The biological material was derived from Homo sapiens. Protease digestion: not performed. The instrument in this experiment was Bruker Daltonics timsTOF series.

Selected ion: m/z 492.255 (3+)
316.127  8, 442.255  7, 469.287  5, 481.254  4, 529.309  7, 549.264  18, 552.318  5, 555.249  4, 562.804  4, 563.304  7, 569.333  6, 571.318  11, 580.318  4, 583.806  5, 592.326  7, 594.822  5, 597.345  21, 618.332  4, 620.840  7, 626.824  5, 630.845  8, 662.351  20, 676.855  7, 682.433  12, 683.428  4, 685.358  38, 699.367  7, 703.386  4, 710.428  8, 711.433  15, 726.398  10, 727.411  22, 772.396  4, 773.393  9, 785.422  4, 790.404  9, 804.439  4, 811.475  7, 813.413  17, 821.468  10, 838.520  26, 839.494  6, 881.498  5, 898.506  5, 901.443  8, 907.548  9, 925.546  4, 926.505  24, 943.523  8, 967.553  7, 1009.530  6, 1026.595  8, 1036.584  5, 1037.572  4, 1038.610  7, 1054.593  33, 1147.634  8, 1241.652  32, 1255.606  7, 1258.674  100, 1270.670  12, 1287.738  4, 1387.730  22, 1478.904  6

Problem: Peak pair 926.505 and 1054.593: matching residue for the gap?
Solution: They sit 128.088 apart, and that matches lysine (K) (residue mass 128.095).

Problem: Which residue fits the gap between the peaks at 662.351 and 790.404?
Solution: For a gap of 128.053, the match is glutamine (Q), with residue mass 128.059.

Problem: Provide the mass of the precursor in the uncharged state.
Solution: First m/z − 1.00728, then × 3: 1473.743 Da.

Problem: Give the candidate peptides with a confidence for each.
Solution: SEARIQQLKSEW (prob. 0.99)

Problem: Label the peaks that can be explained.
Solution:
mz,ion
316.13,y2-18
469.29,ARIQ internal
549.26,y4
562.80,b10-17(2+)
571.32,b10(2+)
620.84,y10-18(2+)
626.82,b11-18(2+)
662.35,y5
685.36,b6
772.40,y6-18
785.42,a7
790.40,y6
813.41,b7
898.51,a8
901.44,y7-17
926.51,b8
1026.60,a9
1036.58,b9-18
1037.57,b9-17
1054.59,b9
1241.65,y10-17
1258.67,y10
1270.67,b11
1387.73,y11

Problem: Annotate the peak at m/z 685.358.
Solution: The peak at m/z 685.358 is b6: the first 6 residues (SEARIQ), charge 1+.

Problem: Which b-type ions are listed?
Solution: b6, b7, b8, b9, b10 and b11.

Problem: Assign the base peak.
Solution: That peak, m/z 1258.674, is y10: the last 10 residues (ARIQQLKSEW), charge 1+.